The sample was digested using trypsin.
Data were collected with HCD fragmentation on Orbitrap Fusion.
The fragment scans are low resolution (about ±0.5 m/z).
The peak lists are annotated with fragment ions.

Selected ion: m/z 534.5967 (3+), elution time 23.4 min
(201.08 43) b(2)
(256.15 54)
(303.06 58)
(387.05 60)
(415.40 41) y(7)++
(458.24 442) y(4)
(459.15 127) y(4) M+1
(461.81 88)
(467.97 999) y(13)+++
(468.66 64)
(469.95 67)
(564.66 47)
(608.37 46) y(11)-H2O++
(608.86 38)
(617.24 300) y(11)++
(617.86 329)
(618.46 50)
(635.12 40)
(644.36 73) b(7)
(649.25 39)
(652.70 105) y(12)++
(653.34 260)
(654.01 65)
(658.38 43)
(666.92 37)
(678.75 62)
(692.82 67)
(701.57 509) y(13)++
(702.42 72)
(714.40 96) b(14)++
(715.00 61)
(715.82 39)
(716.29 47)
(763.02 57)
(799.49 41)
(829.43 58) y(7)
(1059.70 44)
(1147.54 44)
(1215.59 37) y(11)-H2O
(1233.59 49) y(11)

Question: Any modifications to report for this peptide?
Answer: No, none.

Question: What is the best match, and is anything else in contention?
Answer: SIPASSTENEKPGER [99%]

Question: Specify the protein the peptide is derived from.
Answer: E3 ubiquitin-protein ligase UPL1 (UPL1, Q8GY23), residues 1129 to 1143 (shared; other genes: 4).

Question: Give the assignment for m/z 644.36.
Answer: The ion observed at m/z 644.36 is b(7). It represents the first 7 residues (SIPASST), charge 1+.

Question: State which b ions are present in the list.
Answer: b2, b7 and b14.

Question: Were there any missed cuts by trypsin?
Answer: It has none.